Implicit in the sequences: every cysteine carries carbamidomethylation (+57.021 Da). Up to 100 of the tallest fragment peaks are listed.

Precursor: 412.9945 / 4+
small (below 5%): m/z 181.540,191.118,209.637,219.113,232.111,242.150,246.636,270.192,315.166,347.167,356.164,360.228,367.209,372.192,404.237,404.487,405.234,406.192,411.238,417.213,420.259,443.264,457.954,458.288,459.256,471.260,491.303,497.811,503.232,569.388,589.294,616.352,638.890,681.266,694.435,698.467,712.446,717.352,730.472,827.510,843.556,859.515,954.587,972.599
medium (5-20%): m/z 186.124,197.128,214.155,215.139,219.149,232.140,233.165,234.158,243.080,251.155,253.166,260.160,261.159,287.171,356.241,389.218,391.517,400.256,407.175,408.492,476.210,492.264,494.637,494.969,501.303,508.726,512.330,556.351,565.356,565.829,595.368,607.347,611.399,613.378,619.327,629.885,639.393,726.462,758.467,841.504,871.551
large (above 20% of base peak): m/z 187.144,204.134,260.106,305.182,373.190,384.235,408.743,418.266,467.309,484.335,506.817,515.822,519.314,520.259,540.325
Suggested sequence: LRGGMQIFVKTLTGK (probable)
Formula: C74H129N21O19S
Theoretical neutral mass: 1647.9494 Da
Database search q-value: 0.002
Observed mass: 1647.949 Da
Stretches of unproven order: L1-R2, M5-K10, G14-K15
Labelled peaks: 186.124 (y2-H2O) | 204.134 (y2) | 209.637 (y4++) | 251.155 (y5-H2O++) | 253.166 (b2-NH3) | 260.160 (y5++) | 270.192 (b2) | 287.171 (y3-H2O) | 305.182 (y3) | 356.241 (a4) | 360.228 (int IFV) | 367.209 (b4-NH3) | 373.190 (int MQI) | 384.235 (b4) | 389.218 (int QIF) | 400.256 (y4-H2O) | 408.492 (precursor-H2O++++) | 408.743 (precursor-H2O++++ iso1) | 411.238 (b11+++) | 418.266 (y4) | 501.303 (y5-H2O) | 519.314 (y5) | 520.259 (int MQIF) | 565.829 (b10++) | 607.347 (b11-H2O++) | 616.352 (b11++)

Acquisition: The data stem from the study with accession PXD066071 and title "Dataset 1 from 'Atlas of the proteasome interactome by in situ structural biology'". The sample comes from Homo sapiens. Conditions of this sample: treatment: in situ SDA crosslinking with UV; fraction: SEC fraction 10. Protease: trypsin. The measurements were made on Orbitrap Eclipse.